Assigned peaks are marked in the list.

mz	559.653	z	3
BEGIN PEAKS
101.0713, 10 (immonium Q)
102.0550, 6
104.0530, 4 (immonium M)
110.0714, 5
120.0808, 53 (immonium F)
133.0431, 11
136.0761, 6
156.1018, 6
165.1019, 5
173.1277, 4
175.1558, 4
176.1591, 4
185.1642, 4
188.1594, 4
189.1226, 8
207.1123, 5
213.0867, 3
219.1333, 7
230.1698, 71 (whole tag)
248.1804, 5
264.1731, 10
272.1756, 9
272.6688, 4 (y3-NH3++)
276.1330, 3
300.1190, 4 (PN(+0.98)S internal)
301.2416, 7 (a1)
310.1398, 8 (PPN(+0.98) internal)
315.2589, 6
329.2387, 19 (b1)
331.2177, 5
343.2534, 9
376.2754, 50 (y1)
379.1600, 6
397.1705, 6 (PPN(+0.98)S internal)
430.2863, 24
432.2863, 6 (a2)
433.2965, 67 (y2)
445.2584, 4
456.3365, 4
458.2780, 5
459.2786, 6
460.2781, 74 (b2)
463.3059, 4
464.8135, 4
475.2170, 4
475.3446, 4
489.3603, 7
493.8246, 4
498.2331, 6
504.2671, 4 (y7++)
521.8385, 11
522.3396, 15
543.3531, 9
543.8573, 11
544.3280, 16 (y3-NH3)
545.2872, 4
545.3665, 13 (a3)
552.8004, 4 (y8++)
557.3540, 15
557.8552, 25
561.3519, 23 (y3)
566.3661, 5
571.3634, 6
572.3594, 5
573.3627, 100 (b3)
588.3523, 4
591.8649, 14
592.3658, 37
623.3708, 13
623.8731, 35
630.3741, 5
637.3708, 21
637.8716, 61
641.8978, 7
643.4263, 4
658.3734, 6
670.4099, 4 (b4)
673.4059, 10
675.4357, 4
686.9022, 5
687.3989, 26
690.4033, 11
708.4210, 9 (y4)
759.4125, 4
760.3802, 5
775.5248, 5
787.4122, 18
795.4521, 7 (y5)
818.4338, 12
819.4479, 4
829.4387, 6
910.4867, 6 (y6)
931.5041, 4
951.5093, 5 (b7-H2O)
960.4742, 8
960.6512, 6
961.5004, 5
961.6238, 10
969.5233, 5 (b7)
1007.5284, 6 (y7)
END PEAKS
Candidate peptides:
- (+229.16)-VMLPPN(+0.98)SFQGK(+229.16)	0.98
PTMs: a TMT 6/10/11-plex tag on the N-terminus, deamidation on N6 and a TMT 6/10/11-plex tag on K11 | Elemental formula: C71[13C]8H127N15[15N]2O20S | Intensity explained: 47% | From protein: 2,4-dienoyl-CoA reductase [(3E)-enoyl-CoA-producing], mitochondrial (DECR1, A0A8V0YG03) | Location: 78-88 | Neutral mass: 1675.937 Da | Residues the ladder does not order: none

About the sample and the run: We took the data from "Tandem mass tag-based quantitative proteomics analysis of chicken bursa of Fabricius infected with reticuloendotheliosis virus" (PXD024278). Organism(s): Gallus gallus. Experimental condition: strain: specific-pathogen-free chicken; material: bursa of Fabricius; fraction: 8. The protease here was trypsin. Tandem mass spectra were obtained on Q Exactive Plus by means of HCD fragmentation.